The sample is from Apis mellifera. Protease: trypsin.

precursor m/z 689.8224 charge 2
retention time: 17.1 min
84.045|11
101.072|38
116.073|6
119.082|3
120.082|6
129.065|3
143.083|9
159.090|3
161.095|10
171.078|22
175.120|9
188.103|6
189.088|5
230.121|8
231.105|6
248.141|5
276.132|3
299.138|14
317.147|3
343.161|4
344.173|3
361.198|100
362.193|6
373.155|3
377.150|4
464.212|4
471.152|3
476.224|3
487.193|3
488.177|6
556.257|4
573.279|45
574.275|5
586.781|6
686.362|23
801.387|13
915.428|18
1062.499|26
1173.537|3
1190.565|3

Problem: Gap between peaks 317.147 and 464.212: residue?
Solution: Gap 147.065: phenylalanine (F), residue mass 147.068.

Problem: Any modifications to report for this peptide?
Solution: None to report.

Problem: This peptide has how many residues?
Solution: Its length is 11 residues.

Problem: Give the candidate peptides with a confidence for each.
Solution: STQFNDLPDWR, 0.99

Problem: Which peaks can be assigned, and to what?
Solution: 361.20 y2, 573.28 y4, 101.07 imm Q, 1062.50 y8, 686.36 y5, 171.08 b2-H2O, 915.43 y7, 299.14 b3-H2O, 801.39 y6, 84.05 imm Q-NH3, 161.10 a2, 175.12 y1, 586.78 y9-H2O^2+, 120.08 imm F, 248.14 internal-QF-CO, 574.28 y4 M+1, 189.09 b2, 377.15 internal-FND, 556.26 y4-NH3, 464.21 b4, 343.16 internal-NDL, 276.13 internal-QF, 476.22 y3, 159.09 imm W, 1173.54 y9-NH3, 317.15 b3, 1190.57 y9, 344.17 y2-NH3

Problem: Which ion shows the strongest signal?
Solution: The signal at m/z 361.198 corresponds to y2, namely the last 2 residues (WR), charge 1+.